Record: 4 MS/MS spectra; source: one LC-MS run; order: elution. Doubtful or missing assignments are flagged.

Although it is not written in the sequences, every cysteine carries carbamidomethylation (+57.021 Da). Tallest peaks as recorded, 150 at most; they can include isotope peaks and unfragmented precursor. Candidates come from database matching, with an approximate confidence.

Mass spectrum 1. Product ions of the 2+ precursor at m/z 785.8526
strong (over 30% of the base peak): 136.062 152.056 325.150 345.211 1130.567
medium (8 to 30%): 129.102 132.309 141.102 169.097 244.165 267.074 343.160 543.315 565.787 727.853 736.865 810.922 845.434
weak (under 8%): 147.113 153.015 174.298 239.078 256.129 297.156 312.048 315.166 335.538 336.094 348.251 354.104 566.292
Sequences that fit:
1. S(+79.97)VSSPTSSNTPTPTK, near certain
Precursor error: -1.1 ppm; Protein: Cytospin-B (SPECC1, Q5M775); Location: 131-145; Species: Homo sapiens; Neutral mass: 1569.691 Da; Order not fixed by the main ion series: S1-V2, P5-S7, S8-T10, P11-T12, P13-T14
Fragment annotation:
y11 1130.57
y3 345.21
y1-18 129.10
y11(2+) 565.79
y5 543.32
b2-98 169.10
b4-98 343.16
p-98(2+) 736.87
y8 845.43
b2 267.07
a2 239.08
b3-98 256.13
y1 147.11
y11(2+)+i 566.29
b3 354.10
b3-18 336.09

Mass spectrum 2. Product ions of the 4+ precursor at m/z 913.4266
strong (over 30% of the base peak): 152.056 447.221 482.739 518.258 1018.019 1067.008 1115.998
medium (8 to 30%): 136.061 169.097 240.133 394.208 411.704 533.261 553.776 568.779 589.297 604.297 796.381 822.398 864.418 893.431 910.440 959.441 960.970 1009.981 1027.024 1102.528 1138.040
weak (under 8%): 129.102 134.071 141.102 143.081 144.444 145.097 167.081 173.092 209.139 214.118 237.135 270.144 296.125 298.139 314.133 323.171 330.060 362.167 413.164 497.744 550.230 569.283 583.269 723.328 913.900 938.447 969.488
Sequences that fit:
1. TAPAAPAEDAVAAAAAAPSEPSEPSRPS(+79.97)PQPKPRT(+79.97)P, long shot
2. TAPAAPAEDAVAAAAAAPSEPS(+79.97)EPSRPSPQPKPRT(+79.97)P, long shot
3. TAPAAPAEDAVAAAAAAPSEPSEPS(+79.97)RPSPQPKPRT(+79.97)P, long shot
4. TAPAAPAEDAVAAAAAAPSEPS(+79.97)EPSRPS(+79.97)PQPKPRTP, long shot
Neutral mass: 3649.677 Da
Fragment annotation under the best match:
y19-98(2+) 1067.01
y19(2+) 1116.00
y16-98(2+) 910.44
y20-98(2+) 1102.53
y16(2+) 959.44
internal APA 240.13
y21-98(2+) 1138.04
b5-18 394.21
y4 550.23
b2 173.09
internal PAEDAV 583.27
a2 145.10
internal AAA 214.12
internal PAED 413.16
internal PSE-18 296.13
b4-18 323.17
internal PAE 298.14
internal PSE 314.13
b3 270.14

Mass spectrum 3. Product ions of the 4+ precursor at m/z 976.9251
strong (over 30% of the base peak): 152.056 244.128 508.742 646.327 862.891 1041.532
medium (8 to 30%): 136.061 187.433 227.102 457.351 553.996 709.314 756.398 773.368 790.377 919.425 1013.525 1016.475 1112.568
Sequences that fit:
1. (-17.03)-QVFRLEEGVAS(+79.97)DEEAEEAQPGSGPSPEPEGSPPAHPQ, toss-up
2. (-17.03)-QVFRLEEGVASDEEAEEAQPGSGPS(+79.97)PEPEGSPPAHPQ, long shot
3. (-17.03)-QVFRLEEGVASDEEAEEAQPGS(+79.97)GPSPEPEGSPPAHPQ, long shot
Protein: Myosin-14 (MYH14, Q7Z406); Location: 1959-1995; Species: Homo sapiens; Neutral mass: 3903.671 Da
Fragment annotation under the best match:
y10(2+) 508.74
b9 1041.53
y18(2+) 862.89
y6 646.33
y2 244.13
y10 1016.48
y9 919.43
b6 756.40
b10 1112.57
y8 790.38
y2-17 227.10

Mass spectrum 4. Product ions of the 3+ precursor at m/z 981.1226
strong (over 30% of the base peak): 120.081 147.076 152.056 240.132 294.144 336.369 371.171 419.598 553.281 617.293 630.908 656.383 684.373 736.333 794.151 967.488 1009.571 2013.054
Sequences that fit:
1. LPLCSLPGEPGNGPDQQLQRS(+79.97)PPEFQ, toss-up
Neutral mass: 2940.346 Da
Fragment annotation:
y2 294.14
y1 147.08
y5 617.29
b6 684.37
b5-18 553.28
b9 967.49
internal PLC 371.17
imm. F 120.08

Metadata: The sample derives from Homo sapiens. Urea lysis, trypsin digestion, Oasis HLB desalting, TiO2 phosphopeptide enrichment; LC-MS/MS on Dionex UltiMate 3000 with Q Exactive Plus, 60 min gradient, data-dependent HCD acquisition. Experimental condition: material: cancer cell line. The digesting enzyme was trypsin. Which instrument? Q Exactive Plus.